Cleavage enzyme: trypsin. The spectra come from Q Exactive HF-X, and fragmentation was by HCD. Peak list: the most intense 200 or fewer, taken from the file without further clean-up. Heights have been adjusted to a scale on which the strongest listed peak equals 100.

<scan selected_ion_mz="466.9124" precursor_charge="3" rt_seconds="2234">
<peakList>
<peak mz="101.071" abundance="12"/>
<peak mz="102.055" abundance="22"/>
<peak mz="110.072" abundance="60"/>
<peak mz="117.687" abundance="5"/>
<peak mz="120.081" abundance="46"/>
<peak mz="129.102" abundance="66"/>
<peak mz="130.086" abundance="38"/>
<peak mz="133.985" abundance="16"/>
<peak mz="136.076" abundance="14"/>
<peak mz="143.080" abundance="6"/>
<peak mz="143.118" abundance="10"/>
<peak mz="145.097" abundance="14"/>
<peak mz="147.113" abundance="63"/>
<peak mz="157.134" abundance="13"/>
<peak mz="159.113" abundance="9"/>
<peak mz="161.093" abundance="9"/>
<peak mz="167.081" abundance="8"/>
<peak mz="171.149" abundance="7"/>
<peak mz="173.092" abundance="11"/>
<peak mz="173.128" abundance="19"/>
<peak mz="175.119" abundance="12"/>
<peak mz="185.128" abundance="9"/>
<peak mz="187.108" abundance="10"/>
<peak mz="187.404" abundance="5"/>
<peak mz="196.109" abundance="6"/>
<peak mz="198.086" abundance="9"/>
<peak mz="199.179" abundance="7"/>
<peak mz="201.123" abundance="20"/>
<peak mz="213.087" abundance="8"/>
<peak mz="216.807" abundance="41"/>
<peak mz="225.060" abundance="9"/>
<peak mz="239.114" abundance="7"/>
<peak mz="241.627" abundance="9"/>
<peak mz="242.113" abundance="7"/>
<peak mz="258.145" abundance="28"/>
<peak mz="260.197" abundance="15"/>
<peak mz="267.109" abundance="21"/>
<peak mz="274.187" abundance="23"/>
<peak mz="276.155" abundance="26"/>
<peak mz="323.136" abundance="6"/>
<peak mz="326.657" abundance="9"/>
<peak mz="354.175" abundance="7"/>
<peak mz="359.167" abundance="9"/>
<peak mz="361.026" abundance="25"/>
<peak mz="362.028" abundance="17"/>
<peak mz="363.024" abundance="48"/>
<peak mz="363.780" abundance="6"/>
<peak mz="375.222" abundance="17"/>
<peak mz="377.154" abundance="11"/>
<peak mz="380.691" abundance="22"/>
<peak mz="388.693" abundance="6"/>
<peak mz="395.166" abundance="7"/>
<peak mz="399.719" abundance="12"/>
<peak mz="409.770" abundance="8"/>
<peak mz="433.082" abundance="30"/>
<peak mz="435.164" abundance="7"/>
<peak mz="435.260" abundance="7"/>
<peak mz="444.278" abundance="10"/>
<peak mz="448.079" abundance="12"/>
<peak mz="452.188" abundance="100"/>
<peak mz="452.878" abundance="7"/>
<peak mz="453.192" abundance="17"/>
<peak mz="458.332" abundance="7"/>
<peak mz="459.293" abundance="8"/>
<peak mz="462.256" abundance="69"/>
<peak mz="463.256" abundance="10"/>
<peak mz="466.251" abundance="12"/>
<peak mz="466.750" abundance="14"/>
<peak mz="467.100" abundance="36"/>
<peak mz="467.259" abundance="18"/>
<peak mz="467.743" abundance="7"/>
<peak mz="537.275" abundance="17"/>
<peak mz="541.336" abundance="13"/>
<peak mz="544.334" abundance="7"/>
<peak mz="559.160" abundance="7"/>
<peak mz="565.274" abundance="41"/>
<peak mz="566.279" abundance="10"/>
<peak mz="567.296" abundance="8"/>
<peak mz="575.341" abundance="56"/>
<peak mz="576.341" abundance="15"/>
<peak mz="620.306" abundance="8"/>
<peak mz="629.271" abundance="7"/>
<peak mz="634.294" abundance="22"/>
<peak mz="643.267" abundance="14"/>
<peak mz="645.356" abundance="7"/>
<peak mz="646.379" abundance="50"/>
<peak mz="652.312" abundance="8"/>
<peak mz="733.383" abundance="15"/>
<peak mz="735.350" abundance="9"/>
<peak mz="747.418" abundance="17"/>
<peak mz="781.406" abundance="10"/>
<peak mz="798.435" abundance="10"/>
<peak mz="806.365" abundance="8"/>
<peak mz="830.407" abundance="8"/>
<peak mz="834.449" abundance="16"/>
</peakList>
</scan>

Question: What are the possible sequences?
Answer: HEQGLSTALSVEK (99%)

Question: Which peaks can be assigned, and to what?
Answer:
| m/z | ion |
|---|---|
| 452.188 | b4 |
| 462.256 | y4 |
| 129.102 | y1-18 |
| 147.113 | y1 |
| 110.072 | imm H |
| 575.341 | y5 |
| 646.379 | y6 |
| 565.274 | b5 |
| 130.086 | y1-17 |
| 258.145 | y2-18 |
| 276.155 | y2 |
| 634.294 | b6-18 |
| 102.055 | imm E |
| 267.109 | b2 |
| 201.123 | internal LS |
| 173.128 | internal LS-28 |
| 747.418 | y7 |
| 453.192 | b4+i |
| 375.222 | y3 |
| 537.275 | a5 |
| 834.449 | y8 |
| 576.341 | y5+i |
| 145.097 | internal TA-28 |
| 157.134 | internal AL-28 |
| 101.071 | imm Q |
| 173.092 | internal TA |
| 377.154 | b3-18 |
| 566.279 | b5+i |
| 187.108 | internal SV |
| 463.256 | y4+i |
| 735.350 | b7-18 |
| 185.128 | internal AL |
| 198.086 | b3^2 |
| 159.113 | internal SV-28 |
| 326.657 | b6^2 |
| 652.312 | b6 |
| 806.365 | b8-18 |
| 435.164 | b4-17 |
| 395.166 | b3 |
| 239.114 | a2 |

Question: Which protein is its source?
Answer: Splicing factor 45 (Rbm17, Q8JZX4), residues 257 to 269.

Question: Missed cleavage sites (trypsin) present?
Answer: None.